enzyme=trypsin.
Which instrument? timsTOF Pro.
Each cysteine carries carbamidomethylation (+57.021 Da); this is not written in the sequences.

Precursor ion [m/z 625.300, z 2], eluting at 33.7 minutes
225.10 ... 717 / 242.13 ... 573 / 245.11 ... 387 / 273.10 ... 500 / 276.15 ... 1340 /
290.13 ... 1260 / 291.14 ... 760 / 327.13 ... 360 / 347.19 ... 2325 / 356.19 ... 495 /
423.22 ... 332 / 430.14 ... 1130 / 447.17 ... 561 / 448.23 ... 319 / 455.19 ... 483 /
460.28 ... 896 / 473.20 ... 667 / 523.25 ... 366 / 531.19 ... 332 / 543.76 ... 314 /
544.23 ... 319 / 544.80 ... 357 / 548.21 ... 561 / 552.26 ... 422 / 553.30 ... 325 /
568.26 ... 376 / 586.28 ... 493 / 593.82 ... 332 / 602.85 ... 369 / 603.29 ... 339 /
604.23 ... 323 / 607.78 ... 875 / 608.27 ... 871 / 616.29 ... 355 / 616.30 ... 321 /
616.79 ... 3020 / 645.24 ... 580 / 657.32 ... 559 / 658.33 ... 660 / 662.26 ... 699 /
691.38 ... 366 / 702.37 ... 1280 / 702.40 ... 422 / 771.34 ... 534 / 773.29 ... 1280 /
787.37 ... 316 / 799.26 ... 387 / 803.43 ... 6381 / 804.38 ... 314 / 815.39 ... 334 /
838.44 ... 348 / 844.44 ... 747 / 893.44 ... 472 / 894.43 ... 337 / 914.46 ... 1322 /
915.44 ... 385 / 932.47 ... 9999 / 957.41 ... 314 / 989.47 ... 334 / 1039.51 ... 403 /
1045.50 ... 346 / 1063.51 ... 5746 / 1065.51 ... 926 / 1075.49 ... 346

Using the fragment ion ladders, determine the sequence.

Given a precursor m/z of 625.300 and a charge of 2+, the neutral mass equals 1248.585 Da.

y fragments, read from the C-terminus, starting with one water and one proton (19.018):
y2 276.15: +257.13 = a mass that would fit A + W, or E + K, or R + T
y3 347.19: +71.04 = A
y4 460.28: +113.09 = L/I
y6 702.37: +242.09 = a mass that would fit N + Q
y7 803.43: +101.06 = T
y8 932.47: +129.04 = E
y9 1063.51: +131.04 = M
From the last y ion to the whole peptide (MH+): 186.08 = W

b-ion series, N-terminus onward, starting at 1.007 (a proton):
b(n) 447.17: +446.16 = unidentified residues
b(n) 548.21: +101.04 = T
b(n) 662.26: +114.05 = N

Joining the ladders at b 662.26 and y 460.28: 128.06 = Q

Result: WMETNQLA[257.13], incomplete where a mass is shown. L = Leu or Ile.

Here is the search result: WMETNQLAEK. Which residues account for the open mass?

257.13: EK, 257.138 by calculation
The whole peptide comes to 1248.581 Da, against 1248.585 measured.

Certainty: 0.99
Fragment annotation: y2 = 276.15 | a2 = 290.13 | y3 = 347.19 | NQL internal = 356.19 | b3 = 447.17 | y4 = 460.28 | ETNQ internal = 473.20 | y9-H2O++ = 523.25 | b4 = 548.21 | prec-H2O++ = 616.29 | prec-NH3++ = 616.79 | b5-NH3 = 645.24 | b5 = 662.26 | y6 = 702.37 | b6-NH3 = 773.29 | y7 = 803.43 | y8-H2O = 914.46 | y8-NH3 = 915.44 | y8 = 932.47 | b8-NH3 = 957.41 | y9-H2O = 1045.50 | y9 = 1063.51